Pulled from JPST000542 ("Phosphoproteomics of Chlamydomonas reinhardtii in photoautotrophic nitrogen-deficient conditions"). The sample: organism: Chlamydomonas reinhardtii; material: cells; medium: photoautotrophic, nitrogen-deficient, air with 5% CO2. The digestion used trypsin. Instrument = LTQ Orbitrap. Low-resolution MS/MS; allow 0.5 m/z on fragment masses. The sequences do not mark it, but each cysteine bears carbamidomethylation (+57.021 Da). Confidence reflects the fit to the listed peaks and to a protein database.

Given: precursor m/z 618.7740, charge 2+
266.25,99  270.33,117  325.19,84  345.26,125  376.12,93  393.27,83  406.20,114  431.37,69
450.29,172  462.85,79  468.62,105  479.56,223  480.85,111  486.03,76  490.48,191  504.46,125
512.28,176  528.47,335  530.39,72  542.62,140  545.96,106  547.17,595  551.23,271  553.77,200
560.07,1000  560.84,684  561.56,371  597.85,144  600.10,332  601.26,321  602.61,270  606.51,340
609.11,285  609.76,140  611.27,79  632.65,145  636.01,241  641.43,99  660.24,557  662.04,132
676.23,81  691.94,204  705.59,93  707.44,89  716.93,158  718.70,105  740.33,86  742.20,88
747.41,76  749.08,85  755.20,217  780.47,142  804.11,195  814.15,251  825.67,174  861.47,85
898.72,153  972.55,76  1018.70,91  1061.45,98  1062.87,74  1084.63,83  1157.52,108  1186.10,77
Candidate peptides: {"(-17.03)-QPS(+79.97)GGAVSPFAR": "98%"}
Modified residues: cyclisation to pyroglutamate on the N-terminus and phosphorylation on S3
Molecular formula: C51H78N15O19P
Precursor mass error: -0.1 ppm
Matched intensity: 10%
Cleavages seen: 4 of 11
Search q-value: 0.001
Residues the ladder does not order: Q1-S3, G4-V7, F10-R12
Fragment matches: 376.12 [b3]; 393.27 [y3]; 431.37 [y9^2]; 490.48 [y4]; 609.76 [prec-H2O^2]; 660.24 [b7]; 861.47 [y9]